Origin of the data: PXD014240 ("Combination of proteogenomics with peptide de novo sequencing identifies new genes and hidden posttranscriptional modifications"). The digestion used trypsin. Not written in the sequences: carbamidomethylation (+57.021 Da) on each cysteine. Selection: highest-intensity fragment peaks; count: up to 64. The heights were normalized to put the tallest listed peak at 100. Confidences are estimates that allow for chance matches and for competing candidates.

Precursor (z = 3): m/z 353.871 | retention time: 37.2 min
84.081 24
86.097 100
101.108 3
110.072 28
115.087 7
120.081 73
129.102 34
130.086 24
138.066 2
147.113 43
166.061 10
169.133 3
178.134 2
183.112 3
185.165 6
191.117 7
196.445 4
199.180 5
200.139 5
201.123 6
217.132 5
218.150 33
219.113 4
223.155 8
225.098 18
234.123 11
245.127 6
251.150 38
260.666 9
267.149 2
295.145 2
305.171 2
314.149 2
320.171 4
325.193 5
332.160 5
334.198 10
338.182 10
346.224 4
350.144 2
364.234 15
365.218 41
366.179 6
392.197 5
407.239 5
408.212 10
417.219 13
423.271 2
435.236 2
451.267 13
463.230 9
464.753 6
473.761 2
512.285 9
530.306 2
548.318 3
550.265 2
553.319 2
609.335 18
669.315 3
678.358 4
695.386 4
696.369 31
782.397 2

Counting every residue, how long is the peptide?
Peptide length = 9 residues.

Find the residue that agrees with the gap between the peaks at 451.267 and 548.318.
The separation is 97.051, consistent with proline (P) at residue mass 97.053.

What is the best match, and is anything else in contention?
LLHSPFFAK (prob. 99%)

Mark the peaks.
  84.081 imm K-17
  86.097 imm L/I
  101.108 imm K
  110.072 imm H
  120.081 imm F
  129.102 y1-18
  130.086 y1-17
  147.113 y1
  183.112 y3^2
  191.117 internal FA-28
  199.180 a2
  200.139 y2-18
  201.123 y2-17
  217.132 b4-18^2
  218.150 y2
  219.113 internal FA
  223.155 internal LH-28
  225.098 internal HS
  245.127 internal PF
  251.150 internal LH
  267.149 internal FF-28
  295.145 internal FF
  305.171 y5^2
  314.149 internal SPF-18
  320.171 internal LHS-18
  332.160 internal SPF
  338.182 internal LHS
  346.224 b3-18
  364.234 b3
  365.218 y3
  366.179 internal FFA
  392.197 internal PFF
  408.212 y7-18^2
  417.219 y7^2
  423.271 a4
  435.236 internal LHSP
  451.267 b4
  463.230 internal PFFA
  464.753 y8-18^2
  473.761 y8^2
  512.285 y4
  530.306 b5-18
  548.318 b5
  609.335 y5
  678.358 y6-18
  695.386 b6
  696.369 y6

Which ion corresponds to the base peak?
The signal at m/z 86.097 corresponds to imm L/I, namely the immonium ion of leucine or isoleucine.